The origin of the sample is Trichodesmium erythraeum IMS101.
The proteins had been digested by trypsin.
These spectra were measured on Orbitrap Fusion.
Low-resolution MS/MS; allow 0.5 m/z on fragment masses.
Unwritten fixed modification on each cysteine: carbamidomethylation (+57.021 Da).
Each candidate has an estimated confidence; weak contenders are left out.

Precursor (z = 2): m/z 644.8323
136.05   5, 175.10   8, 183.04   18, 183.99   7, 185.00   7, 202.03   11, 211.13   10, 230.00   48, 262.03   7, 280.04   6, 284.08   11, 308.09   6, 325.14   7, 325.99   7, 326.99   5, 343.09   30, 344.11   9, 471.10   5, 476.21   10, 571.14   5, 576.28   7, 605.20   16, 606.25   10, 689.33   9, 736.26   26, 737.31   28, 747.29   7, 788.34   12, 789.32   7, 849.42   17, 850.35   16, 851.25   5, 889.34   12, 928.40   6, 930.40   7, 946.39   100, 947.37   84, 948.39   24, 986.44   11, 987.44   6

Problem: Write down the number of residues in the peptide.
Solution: Its length is 11 residues.

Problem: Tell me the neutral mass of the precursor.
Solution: Evaluating 2 × (m/z − 1.00728) gives 1287.650 Da.

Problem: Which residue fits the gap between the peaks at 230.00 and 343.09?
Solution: Peak-to-peak difference 113.09; matches leucine or isoleucine (L/I), residue mass 113.08.

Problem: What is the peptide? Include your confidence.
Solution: NDLPLMELTSR
P(correct): 0.99

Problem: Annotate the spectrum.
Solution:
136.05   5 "?", 175.10   8 "y1", 183.04   18 "?", 183.99   7 "?", 185.00   7 "?", 202.03   11 "a2", 211.13   10 "?", 230.00   48 "b2", 262.03   7 "y2", 280.04   6 "?", 284.08   11 "?", 308.09   6 "?", 325.14   7 "b3-H2O", 325.99   7 "b3-NH3", 326.99   5 "?", 343.09   30 "b3", 344.11   9 "?", 471.10   5 "?", 476.21   10 "y4", 571.14   5 "?", 576.28   7 "?", 605.20   16 "y5", 606.25   10 "?", 689.33   9 "?", 736.26   26 "y6", 737.31   28 "?", 747.29   7 "?", 788.34   12 "?", 789.32   7 "?", 849.42   17 "y7", 850.35   16 "?", 851.25   5 "?", 889.34   12 "?", 928.40   6 "y8-H2O", 930.40   7 "?", 946.39   100 "y8", 947.37   84 "?", 948.39   24 "?", 986.44   11 "?", 987.44   6 "?"

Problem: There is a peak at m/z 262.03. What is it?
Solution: The ion observed at m/z 262.03 is y2. It represents the last 2 residues (SR), charge 1+.